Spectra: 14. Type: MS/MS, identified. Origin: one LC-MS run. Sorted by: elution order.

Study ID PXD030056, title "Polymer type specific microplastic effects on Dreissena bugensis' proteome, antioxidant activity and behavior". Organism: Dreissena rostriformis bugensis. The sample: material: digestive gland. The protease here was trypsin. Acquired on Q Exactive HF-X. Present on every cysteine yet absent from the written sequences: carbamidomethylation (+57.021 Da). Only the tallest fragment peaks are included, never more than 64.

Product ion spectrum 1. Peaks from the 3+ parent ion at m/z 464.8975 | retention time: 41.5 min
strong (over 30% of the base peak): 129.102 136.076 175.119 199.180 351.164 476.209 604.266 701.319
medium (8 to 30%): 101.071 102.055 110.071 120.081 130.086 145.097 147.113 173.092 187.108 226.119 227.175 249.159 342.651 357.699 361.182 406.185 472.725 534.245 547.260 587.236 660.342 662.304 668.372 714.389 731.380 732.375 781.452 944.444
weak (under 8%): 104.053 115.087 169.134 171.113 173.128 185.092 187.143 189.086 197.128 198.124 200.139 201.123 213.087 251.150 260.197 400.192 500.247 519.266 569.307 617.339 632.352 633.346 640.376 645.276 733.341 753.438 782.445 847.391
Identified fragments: 147.113 = y1; 847.391 = y7; 944.444 = y8; 472.725 = y8++; 173.092 = b2; 129.102 = y1-H2O; 130.086 = y1-NH3; 145.097 = a2; 102.055 = immonium E; 136.076 = immonium Y
Candidate peptides: {"TAYLPDNEEGRK": "fairly high"}

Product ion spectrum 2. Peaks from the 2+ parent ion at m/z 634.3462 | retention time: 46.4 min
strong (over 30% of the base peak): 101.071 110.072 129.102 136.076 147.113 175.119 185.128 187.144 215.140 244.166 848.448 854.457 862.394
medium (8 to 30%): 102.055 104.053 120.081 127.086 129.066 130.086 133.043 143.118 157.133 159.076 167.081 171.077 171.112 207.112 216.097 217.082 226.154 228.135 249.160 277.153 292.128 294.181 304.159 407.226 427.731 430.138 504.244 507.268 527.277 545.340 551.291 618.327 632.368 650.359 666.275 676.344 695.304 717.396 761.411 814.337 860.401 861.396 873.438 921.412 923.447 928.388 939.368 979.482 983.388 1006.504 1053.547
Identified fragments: 147.113 = y1; 244.166 = y2; 618.327 = y6; 717.396 = y7; 854.457 = y8; 427.731 = y8++; 1053.547 = y10; 527.277 = y10++; 215.140 = b2; 551.291 = b5; 650.359 = b6; 129.102 = y1-H2O; 130.086 = y1-NH3; 226.154 = y2-H2O; 1006.504 = b10-H2O; 504.244 = b10-NH3++; 187.144 = a2; 101.071 = immonium Q; 104.053 = immonium M; 110.072 = immonium H
Candidate peptides: {"TIAQHVAMATPK": "high"}

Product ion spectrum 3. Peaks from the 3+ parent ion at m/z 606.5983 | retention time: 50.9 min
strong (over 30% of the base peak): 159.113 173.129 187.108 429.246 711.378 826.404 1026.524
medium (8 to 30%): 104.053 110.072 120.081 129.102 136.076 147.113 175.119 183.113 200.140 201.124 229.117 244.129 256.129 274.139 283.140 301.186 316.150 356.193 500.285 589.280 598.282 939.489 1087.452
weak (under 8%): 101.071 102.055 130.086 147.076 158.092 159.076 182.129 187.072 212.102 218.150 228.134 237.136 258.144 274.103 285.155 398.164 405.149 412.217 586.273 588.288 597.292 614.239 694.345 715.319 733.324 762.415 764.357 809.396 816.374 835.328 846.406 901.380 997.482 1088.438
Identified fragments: 147.113 = y1; 218.150 = y2; 586.273 = y5; 715.319 = y6; 901.380 = y8; 1087.452 = y10; 228.134 = b2; 129.102 = y1-H2O; 130.086 = y1-NH3; 201.124 = y2-NH3; 101.071 = a1; 200.140 = a2; 102.055 = immonium E; 104.053 = immonium M; 110.072 = immonium H
Candidate peptides: {"QVMSADVGEDAECHAAK": "fairly high"}

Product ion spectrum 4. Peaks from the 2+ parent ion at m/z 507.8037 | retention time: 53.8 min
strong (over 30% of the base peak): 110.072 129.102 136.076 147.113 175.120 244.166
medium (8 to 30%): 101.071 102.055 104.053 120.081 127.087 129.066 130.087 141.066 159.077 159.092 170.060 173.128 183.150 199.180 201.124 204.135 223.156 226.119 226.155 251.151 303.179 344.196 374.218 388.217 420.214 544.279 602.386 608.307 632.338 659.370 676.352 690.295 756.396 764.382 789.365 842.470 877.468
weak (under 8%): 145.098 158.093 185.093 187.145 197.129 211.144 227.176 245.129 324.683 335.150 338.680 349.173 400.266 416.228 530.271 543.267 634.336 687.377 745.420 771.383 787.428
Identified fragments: 147.113 = y1; 244.166 = y2; 787.428 = y7; 129.102 = y1-H2O; 130.087 = y1-NH3; 226.155 = y2-H2O; 211.144 = b2-NH3; 102.055 = immonium E; 120.081 = immonium F
Candidate peptides: {"KVEAPFVPK": "fairly high"}

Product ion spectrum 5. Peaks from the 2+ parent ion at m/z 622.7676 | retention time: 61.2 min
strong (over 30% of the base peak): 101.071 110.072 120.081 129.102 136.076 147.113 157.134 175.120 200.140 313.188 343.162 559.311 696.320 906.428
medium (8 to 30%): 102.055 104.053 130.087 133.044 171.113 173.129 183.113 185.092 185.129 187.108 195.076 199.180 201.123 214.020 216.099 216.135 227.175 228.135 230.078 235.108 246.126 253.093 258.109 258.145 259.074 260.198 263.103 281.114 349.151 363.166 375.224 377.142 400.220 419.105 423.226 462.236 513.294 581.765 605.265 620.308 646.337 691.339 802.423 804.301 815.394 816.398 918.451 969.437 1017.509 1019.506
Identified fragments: 147.113 = y1; 423.226 = y3; 696.320 = y6; 969.437 = y8; 129.102 = y1-H2O; 130.087 = y1-NH3; 258.145 = y2-H2O; 259.074 = b2-NH3; 419.105 = b3-NH3; 804.301 = b7-H2O; 101.071 = a1; 102.055 = immonium E; 104.053 = immonium M; 120.081 = immonium F; 133.044 = immonium C(cam)
Candidate peptides: {"QM[+15.9949]CISADFEK": "fairly high"}

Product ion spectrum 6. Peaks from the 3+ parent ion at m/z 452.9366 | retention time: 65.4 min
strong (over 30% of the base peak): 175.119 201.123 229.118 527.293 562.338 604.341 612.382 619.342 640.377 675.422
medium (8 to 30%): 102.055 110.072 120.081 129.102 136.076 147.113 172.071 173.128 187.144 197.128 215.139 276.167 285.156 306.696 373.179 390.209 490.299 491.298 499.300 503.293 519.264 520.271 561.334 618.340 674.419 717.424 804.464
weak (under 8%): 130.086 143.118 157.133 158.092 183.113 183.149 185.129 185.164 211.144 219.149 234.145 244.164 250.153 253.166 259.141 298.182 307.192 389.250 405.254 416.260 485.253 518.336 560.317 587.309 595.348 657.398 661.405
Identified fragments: 175.119 = y1; 276.167 = y2; 390.209 = y3; 503.293 = y4; 604.341 = y5; 717.424 = y6; 527.293 = b4; 640.377 = b5; 158.092 = y1-NH3; 259.141 = y2-NH3; 373.179 = y3-NH3; 587.309 = y5-NH3; 253.166 = b2-NH3; 499.300 = a4; 612.382 = a5; 102.055 = immonium E
Candidate peptides: {"IREQIITLNTR": "high"}

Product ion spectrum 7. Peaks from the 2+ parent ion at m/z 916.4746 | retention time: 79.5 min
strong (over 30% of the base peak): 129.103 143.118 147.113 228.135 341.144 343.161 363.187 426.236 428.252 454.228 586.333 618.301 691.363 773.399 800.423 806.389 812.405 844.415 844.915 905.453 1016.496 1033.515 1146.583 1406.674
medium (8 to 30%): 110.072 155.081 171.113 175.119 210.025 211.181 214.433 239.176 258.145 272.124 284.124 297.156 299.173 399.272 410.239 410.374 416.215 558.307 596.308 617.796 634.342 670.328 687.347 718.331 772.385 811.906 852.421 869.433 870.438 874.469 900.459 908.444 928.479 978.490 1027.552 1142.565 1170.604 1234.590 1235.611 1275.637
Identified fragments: 147.113 = y1; 363.187 = y3; 634.342 = y6; 691.363 = y7; 852.421 = y16++; 558.307 = b5; 687.347 = b6; 800.423 = b7; 928.479 = b8; 1027.552 = b9; 129.103 = y1-H2O; 258.145 = y2-H2O; 297.156 = b3-NH3; 410.239 = b4-NH3; 670.328 = b6-NH3; 299.173 = internal-ANI
Candidate peptides: {"KANIMEIQVNGGTISEK": "fairly high"}

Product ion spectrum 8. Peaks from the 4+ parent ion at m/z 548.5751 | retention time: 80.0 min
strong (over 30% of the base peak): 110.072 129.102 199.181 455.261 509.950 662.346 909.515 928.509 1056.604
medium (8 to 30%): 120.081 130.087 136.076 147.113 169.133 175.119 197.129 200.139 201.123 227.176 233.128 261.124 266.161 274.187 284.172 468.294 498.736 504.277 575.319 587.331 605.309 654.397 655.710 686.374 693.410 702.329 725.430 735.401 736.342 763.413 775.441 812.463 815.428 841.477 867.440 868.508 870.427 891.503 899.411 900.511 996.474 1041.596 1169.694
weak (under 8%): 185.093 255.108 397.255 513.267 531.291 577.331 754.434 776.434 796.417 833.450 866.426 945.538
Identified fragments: 147.113 = y1; 284.172 = y2; 397.255 = y3; 468.294 = y4; 654.397 = y6; 725.430 = y7; 812.463 = y8; 909.515 = y9; 455.261 = y9++; 655.710 = y18+++; 693.410 = y19+++; 227.176 = b2; 928.509 = b8; 1041.596 = b9; 129.102 = y1-H2O; 130.087 = y1-NH3; 266.161 = y2-H2O; 891.503 = y9-H2O; 199.181 = a2; 900.511 = a8; 185.093 = internal-PS; 201.123 = internal-LS; 513.267 = internal-PSASVA; 110.072 = immonium H
Candidate peptides: {"ILSTIDRELLKPSASVALHK": "high"}

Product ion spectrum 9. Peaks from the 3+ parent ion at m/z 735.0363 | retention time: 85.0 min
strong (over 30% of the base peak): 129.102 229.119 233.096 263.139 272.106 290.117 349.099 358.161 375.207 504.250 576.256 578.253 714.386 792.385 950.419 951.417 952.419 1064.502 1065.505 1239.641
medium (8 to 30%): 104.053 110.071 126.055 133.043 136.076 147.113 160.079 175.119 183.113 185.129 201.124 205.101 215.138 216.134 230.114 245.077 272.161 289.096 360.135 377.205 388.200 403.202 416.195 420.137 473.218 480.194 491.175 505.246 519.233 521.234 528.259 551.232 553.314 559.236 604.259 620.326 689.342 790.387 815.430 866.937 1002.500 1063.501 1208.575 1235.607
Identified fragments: 147.113 = y1; 504.250 = y4; 714.386 = y6; 815.430 = y7; 1239.641 = y12; 620.326 = y12++; 866.937 = y16++; 229.119 = b2; 358.161 = b3; 129.102 = y1-H2O; 201.124 = a2; 104.053 = immonium M; 136.076 = immonium Y
Candidate peptides: {"LDEIDYSKPAAGQTPLPMEK": "fairly high"}

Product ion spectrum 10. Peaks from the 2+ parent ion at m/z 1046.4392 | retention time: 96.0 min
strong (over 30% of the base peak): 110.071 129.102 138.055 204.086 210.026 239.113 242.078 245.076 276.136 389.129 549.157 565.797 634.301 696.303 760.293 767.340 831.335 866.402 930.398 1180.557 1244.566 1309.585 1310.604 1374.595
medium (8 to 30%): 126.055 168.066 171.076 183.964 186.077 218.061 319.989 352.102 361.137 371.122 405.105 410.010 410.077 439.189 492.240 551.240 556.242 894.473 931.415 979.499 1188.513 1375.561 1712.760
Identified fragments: 556.242 = y4; 760.293 = y6; 831.335 = y7; 930.398 = y8; 1244.566 = y11; 389.129 = b4; 549.157 = b5; 492.240 = y4-CH4SO; 696.303 = y6-CH4SO; 767.340 = y7-CH4SO; 866.402 = y8-CH4SO; 1180.557 = y11-CH4SO; 242.078 = b3-H2O; 371.122 = b4-H2O; 361.137 = a4; 405.105 = internal-DEC
Candidate peptides: {"GSDECGIESNIVAGM[+15.9949]M[+15.9949]KFD": "fairly high"}

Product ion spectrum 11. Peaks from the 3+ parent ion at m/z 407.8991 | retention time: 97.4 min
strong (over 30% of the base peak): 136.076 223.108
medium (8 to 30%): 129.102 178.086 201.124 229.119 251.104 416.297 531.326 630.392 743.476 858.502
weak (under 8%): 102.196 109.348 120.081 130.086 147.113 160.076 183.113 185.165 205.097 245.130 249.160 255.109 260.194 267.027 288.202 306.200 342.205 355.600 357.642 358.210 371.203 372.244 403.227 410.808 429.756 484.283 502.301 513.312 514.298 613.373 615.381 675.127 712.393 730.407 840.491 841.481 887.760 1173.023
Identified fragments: 147.113 = y1; 260.194 = y2; 416.297 = y3; 531.326 = y4; 630.392 = y5; 743.476 = y6; 372.244 = y6++; 858.502 = y7; 429.756 = y7++; 251.104 = b2; 129.102 = y1-H2O; 130.086 = y1-NH3; 513.312 = y4-H2O; 514.298 = y4-NH3; 613.373 = y5-NH3; 840.491 = y7-H2O; 841.481 = y7-NH3; 223.108 = a2; 201.124 = internal-ID-CO; 229.119 = internal-ID; 342.205 = internal-IDL; 371.203 = internal-VDR; 136.076 = immonium Y
Candidate peptides: {"SYIDLVDRLK": "high"}

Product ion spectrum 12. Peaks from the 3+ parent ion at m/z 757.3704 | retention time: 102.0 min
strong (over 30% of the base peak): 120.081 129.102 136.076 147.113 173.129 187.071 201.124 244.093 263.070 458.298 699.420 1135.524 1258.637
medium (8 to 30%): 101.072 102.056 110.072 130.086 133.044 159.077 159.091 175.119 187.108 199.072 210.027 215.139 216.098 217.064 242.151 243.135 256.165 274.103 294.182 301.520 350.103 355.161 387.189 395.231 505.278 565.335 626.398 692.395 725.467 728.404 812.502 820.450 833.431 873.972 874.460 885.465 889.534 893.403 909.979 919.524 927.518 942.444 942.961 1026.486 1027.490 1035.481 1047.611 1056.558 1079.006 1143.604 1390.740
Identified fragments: 147.113 = y1; 294.182 = y2; 395.231 = y3; 565.335 = y5; 728.404 = y6; 1135.524 = y9; 942.444 = y15++; 1035.481 = y17++; 1079.006 = y18++; 201.124 = b2; 387.189 = b4; 129.102 = y1-H2O; 130.086 = y1-NH3; 1026.486 = y17-H2O++; 173.129 = a2; 274.103 = internal-SGE; 102.056 = immonium E; 120.081 = immonium F; 136.076 = immonium Y
Candidate peptides: {"LSGELNTEYKYDEYGLTFK": "high"}

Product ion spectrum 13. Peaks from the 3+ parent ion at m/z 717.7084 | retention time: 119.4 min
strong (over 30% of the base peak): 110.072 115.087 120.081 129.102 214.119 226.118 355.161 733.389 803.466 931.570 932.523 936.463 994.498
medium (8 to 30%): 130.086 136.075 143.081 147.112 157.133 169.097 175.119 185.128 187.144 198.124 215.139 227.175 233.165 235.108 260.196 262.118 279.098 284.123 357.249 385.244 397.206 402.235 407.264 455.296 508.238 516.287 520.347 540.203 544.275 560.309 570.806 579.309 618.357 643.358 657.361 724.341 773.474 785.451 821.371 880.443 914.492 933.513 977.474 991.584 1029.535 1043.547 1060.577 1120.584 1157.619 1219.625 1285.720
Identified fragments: 147.112 = y1; 260.196 = y2; 407.264 = y3; 520.347 = y4; 803.466 = y7; 402.235 = y7++; 1060.577 = y9; 1157.619 = y10; 579.309 = y10++; 455.296 = b5; 618.357 = b6; 733.389 = b7; 880.443 = b8; 994.498 = b9; 129.102 = y1-H2O; 130.086 = y1-NH3; 785.451 = y7-H2O; 914.492 = y8-H2O; 1043.547 = y9-NH3; 570.806 = y10-NH3++; 977.474 = b9-NH3; 115.087 = internal-AA-CO; 143.081 = internal-AA; 157.133 = internal-AL-CO; 185.128 = internal-AL; 198.124 = internal-PQ-CO; 214.119 = internal-AAA; 226.118 = internal-PQ; 262.118 = internal-FN; 279.098 = internal-YD; 284.123 = internal-EPG; 355.161 = internal-PQE; 397.206 = internal-PGEL; 544.275 = internal-PGELF; 657.361 = internal-PGELFL; 120.081 = immonium F; 136.075 = immonium Y
Candidate peptides: {"KAAALYDFNPQEPGELFLK": "high"}

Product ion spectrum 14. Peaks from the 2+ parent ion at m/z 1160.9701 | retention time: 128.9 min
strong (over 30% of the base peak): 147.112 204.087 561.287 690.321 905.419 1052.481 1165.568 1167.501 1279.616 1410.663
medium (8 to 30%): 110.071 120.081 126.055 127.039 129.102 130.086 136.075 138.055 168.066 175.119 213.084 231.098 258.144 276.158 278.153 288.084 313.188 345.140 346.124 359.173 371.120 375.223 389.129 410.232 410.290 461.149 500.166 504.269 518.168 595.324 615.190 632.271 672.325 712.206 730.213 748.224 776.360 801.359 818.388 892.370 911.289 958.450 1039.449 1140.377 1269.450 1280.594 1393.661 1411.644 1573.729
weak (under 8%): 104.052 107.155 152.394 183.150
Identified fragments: 147.112 = y1; 276.158 = y2; 375.223 = y3; 504.269 = y4; 561.287 = y5; 690.321 = y6; 818.388 = y7; 905.419 = y8; 1052.481 = y9; 1165.568 = y10; 1279.616 = y11; 1410.663 = y12; 1573.729 = y13; 288.084 = b3; 389.129 = b4; 518.168 = b5; 748.224 = b7; 911.289 = b8; 1269.450 = b11; 129.102 = y1-H2O; 130.086 = y1-NH3; 258.144 = y2-H2O; 672.325 = y6-H2O; 801.359 = y7-NH3; 371.120 = b4-H2O; 500.166 = b5-H2O; 615.190 = b6-H2O; 730.213 = b7-H2O; 213.084 = internal-TE-H2O; 231.098 = internal-TE; 345.140 = internal-SQE; 346.124 = internal-DTE; 359.173 = internal-MNL; 461.149 = internal-DTED; 104.052 = immonium M; 120.081 = immonium F; 136.075 = immonium Y
Candidate peptides: {"DGDTEDDYMNLFSQEGEVEK": "high"}